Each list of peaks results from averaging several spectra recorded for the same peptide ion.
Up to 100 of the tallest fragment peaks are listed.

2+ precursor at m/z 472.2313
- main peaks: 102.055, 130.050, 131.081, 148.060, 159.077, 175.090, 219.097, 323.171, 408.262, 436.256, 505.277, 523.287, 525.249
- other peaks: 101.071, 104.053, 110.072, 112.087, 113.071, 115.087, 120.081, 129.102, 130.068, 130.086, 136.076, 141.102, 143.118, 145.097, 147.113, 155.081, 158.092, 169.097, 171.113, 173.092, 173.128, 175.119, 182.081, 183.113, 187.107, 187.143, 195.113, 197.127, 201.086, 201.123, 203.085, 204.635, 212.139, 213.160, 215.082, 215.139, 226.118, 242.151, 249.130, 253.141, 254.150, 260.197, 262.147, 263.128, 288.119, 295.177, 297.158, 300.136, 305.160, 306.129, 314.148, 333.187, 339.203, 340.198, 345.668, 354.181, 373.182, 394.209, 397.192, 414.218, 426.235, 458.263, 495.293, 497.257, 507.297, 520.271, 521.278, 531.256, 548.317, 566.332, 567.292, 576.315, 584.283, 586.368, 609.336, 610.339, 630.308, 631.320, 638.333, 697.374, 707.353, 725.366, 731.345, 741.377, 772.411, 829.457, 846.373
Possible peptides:
1) MAPPQISAE [99%]
Modifications: none; Elemental formula: C40H66N10O14S; Theoretical neutral mass: 942.4481 Da; Share of listed intensity explained: 52%; Source protein: Chaperone protein DnaK (dnaK, P0A6Y8); Protein positions: 110-118; Protein's organism: Escherichia coli; Order taken from the database: M1-A2
What each peak is: 101.071: imm Q, 102.055: imm E, 104.053: imm M, 130.050: y1-H2O, 148.060: y1, 175.090: a2, 201.086: y2-H2O, 203.085: b2, 219.097: y2, 288.119: y3-H2O, 300.136: b3, 306.129: y3, 323.171: int PPQ, 339.203: int PQI, 394.209: int APPQ, 397.192: b4, 426.235: int PQIS, 436.256: int PPQI, 497.257: a5, 523.287: int PPQIS, 525.249: b5, 610.339: a6, 638.333: b6, 697.374: a7, 707.353: b7-H2O, 725.366: b7, 741.377: y7

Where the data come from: Source species: Escherichia coli. Fragmented by HCD.